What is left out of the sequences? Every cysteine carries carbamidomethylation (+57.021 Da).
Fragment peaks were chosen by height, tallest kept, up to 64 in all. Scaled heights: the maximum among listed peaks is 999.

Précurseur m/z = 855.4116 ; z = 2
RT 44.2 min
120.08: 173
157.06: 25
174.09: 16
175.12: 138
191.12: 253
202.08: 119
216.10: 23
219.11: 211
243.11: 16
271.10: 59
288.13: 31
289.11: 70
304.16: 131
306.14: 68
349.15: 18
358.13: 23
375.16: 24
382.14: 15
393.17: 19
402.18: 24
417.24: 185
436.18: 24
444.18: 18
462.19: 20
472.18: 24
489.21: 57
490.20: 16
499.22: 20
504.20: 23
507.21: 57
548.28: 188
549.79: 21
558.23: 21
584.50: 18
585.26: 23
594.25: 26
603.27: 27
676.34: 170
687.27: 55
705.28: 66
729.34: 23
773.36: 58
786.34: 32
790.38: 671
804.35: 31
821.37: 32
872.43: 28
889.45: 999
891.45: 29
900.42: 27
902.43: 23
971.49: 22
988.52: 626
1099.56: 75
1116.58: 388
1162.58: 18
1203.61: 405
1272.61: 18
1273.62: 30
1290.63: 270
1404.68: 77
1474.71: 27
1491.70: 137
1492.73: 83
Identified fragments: y1 = 175.12, y2 = 304.16, y3 = 417.24, y4 = 548.28, y5 = 676.34, y6 = 790.38, y7 = 889.45, y8 = 988.52, y9 = 1116.58, y10 = 1203.61, y11 = 1290.63, y12 = 1404.68, y13 = 1491.70, b2 = 219.11, b3 = 306.14, b5 = 507.21, b6 = 594.25, b8 = 821.37, y7-NH3 = 872.43, y8-NH3 = 971.49, y9-NH3 = 1099.56, y9-H2O²⁺ = 549.79, y11-NH3 = 1273.62, b3-H2O = 288.13, b4-H2O = 402.18, b5-H2O = 489.21, b7-NH3 = 705.28, b8-NH3 = 804.35, b9-H2O = 902.43, a2 = 191.12, internal-SN-CO = 174.09, internal-SN = 202.08, internal-SQ = 216.10, internal-NQ = 243.11, internal-SNS-H2O = 271.10, internal-SNS = 289.11, internal-FSN = 349.15, internal-FSNS = 436.18, immonium F = 120.08
Suggested sequence: AFSNSSQVVNQMLER
Chance of being right: 0.99
Other possibilities: none
Elemental formula: C71H116N22O25S; Theoretical neutral mass: 1708.8203 Da; Precursor error: -6.8 ppm; Share of listed intensity explained: 90%; Bonds covered: 13 of 14; Source protein: Aldehyde dehydrogenase family 3 member B2 (ALDH3B2, P48448); Protein positions: 285-299; Taxon: Homo sapiens; Observed mass: 1708.809 Da; Stretches of unproven order: A1-F2

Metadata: The origin of the sample is Homo sapiens. Which fragmentation method? HCD.